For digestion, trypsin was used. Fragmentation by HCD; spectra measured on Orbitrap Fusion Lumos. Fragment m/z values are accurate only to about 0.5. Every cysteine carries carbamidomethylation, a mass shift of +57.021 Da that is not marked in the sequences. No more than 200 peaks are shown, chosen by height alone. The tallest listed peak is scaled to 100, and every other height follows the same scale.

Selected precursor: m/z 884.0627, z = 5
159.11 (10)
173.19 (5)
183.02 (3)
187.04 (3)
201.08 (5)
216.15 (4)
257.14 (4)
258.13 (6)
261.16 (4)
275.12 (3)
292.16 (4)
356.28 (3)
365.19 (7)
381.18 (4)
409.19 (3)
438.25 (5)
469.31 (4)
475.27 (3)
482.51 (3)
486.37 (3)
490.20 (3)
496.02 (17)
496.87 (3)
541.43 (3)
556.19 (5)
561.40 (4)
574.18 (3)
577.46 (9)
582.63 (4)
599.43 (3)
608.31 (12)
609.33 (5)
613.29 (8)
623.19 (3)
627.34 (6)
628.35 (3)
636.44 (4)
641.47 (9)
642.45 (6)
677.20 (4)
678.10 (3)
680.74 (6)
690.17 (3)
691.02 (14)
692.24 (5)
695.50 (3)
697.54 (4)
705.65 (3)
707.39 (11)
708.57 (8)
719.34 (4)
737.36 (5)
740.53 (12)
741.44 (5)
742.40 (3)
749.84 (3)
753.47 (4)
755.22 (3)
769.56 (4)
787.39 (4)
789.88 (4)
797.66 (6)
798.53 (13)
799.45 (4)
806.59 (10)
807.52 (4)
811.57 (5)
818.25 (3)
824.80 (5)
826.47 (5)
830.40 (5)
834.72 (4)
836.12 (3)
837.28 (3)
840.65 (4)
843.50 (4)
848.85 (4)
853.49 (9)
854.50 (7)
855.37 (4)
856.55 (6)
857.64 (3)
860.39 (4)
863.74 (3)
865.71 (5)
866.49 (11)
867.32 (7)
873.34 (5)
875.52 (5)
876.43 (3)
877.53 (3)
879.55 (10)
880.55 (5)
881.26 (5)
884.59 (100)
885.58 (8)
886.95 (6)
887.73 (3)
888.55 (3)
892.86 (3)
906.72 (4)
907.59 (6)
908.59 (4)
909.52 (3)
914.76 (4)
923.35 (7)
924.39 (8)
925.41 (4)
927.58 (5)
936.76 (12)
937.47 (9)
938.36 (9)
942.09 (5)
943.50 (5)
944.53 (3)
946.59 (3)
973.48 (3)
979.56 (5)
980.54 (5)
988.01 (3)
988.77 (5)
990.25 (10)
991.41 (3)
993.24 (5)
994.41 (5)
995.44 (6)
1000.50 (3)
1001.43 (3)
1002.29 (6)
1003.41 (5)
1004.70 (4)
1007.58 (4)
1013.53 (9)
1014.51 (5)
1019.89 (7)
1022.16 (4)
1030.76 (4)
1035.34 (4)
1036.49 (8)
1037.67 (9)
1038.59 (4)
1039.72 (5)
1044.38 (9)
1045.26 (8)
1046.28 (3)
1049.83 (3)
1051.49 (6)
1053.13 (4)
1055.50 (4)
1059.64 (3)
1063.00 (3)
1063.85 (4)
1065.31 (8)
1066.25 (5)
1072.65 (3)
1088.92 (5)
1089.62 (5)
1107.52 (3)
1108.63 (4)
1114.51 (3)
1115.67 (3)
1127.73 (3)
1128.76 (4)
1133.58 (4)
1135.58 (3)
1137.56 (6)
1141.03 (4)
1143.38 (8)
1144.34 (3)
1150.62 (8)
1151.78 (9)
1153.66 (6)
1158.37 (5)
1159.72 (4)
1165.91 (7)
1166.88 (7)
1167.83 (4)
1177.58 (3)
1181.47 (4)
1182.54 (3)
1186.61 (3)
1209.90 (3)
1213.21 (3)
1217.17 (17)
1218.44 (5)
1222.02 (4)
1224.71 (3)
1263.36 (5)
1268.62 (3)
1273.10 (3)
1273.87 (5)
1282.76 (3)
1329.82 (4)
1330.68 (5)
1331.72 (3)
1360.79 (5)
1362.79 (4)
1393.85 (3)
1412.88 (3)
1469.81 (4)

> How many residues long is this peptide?
A total of 39 residues.

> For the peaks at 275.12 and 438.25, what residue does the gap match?
With a residue mass of 163.06, tyrosine (Y) matches the gap of 163.13.

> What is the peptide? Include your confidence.
#1 AEAHFALIHYAGVVDYNITGWLEKNKDPLNETVVGLYQK [0.99]

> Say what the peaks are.
159.11 → W immonium
201.08 → b2
257.14 → y2-H2O
275.12 → y2
409.19 → b4
438.25 → y3
556.19 → b5
577.46 → b10++
608.31 → y5
627.34 → b6
641.47 → b12++
691.02 → b13++
707.39 → y6
806.59 → y7
807.52 → y7 isotope
853.49 → b8
879.55 → b16++
907.59 → y8
908.59 → y8 isotope
993.24 → b18++
1036.49 → y9
1133.58 → y10-NH3
1135.58 → b10-H2O
1137.56 → y19++
1150.62 → y10
1153.66 → b10
1224.71 → b11
1360.79 → y12

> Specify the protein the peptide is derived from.
Myosin-2 (MYH2, Q9UKX2), residues 576 to 614.

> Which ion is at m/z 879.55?
The annotation at m/z 879.55 is b16++, which stands for the first 16 residues (AEAHFALIHYAGVVDY), charge 2+.

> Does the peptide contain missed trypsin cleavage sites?
Missed cleavage count: 2; located after K24 and K26.

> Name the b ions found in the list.
b2, b4, b5, b6, b8, b10, b11, b12, b13, b16 and b18.